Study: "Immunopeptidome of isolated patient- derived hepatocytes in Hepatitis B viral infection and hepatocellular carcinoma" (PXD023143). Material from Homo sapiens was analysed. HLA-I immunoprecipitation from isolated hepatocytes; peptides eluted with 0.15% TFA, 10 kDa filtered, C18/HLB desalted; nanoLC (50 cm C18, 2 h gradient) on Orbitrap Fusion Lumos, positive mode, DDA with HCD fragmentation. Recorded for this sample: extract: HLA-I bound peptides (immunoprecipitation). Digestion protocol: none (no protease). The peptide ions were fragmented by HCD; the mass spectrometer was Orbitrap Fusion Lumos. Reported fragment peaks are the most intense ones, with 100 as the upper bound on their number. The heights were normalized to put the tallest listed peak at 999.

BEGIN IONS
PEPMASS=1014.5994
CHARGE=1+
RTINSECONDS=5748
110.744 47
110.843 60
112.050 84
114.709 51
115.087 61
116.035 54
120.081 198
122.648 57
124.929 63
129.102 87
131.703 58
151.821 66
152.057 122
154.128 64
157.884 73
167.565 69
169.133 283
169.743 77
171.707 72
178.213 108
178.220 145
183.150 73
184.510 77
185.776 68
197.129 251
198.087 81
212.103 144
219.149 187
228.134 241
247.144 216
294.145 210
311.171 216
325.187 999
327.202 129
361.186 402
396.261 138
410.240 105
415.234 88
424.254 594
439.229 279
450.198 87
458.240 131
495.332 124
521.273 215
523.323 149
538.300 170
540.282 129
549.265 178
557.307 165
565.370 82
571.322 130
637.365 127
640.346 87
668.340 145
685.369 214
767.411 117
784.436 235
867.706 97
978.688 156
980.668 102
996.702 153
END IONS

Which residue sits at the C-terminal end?
That is leucine or isoleucine (L/I).

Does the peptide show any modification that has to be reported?
Negative.

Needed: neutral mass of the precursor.
Multiplying (m/z − 1.00728) by 1 gives a neutral mass of 1013.592 Da.

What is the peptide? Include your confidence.
FVNPVQVVL
Estimated confidence: 0.99
Close rivals: -

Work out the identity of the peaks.
m/z 120.081: imm. F
m/z 219.149: a2
m/z 247.144: b2
m/z 311.171: int(VNP)
m/z 325.187: int(PVQ)
m/z 327.202: int(VQV)
m/z 361.186: b3
m/z 410.240: int(VNPV)
m/z 424.254: int(PVQV)
m/z 439.229: int(NPVQ)
m/z 458.240: b4
m/z 523.323: int(PVQVV)
m/z 540.282: b5-NH3
m/z 557.307: b5
m/z 668.340: b6-NH3
m/z 685.369: b6
m/z 767.411: b7-NH3
m/z 784.436: b7

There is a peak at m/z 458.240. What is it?
The peak at m/z 458.240 is assigned to b4, which represents the first 4 residues (FVNP), charge 1+.